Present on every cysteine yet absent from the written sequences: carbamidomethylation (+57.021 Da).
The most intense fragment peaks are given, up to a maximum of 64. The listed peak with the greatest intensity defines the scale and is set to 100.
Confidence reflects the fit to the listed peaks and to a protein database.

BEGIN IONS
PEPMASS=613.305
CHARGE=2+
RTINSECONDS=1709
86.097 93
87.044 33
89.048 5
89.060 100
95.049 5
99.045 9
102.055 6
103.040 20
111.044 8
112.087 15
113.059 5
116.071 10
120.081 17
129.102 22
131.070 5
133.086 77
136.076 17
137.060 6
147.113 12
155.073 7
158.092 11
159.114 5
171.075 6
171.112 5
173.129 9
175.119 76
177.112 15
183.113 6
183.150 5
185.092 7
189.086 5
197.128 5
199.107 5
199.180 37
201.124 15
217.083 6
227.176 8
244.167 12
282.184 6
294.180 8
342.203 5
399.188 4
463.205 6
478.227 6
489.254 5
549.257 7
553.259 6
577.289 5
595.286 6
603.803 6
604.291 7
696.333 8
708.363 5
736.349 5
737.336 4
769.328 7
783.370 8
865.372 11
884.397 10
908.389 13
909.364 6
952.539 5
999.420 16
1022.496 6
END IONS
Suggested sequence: LLDTSFASSER (confidence 99%)
Chemical formula: C52H84N14O20 | Matched intensity: 33% | Cleavages seen: 6 of 10 | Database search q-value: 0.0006 | Protein's organism: Mus musculus | Precursor neutral mass: 1224.595 Da | Order not shown by the fragments: F6-A7, S8-E10
Assignments:
ion	m/z
Imm-L/I	86.097
y1	175.119
a2	199.180
Imm-F	120.081
Imm-R-NH3	112.087
y1-NH3	158.092
y7	783.370
b2	227.176
y6	696.333
y4	478.227
Imm-E	102.055
b3	342.203

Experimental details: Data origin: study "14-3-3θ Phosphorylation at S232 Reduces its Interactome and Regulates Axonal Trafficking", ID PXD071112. Organism(s): Mus musculus. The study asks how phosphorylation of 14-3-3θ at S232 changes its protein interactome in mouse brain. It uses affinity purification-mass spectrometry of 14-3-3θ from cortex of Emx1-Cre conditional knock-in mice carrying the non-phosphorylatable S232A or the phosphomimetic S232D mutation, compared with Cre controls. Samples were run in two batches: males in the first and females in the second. Peptides were generated by digestion with trypsin. For these measurements the instrument was LTQ Orbitrap Velos and fragmentation was done by HCD.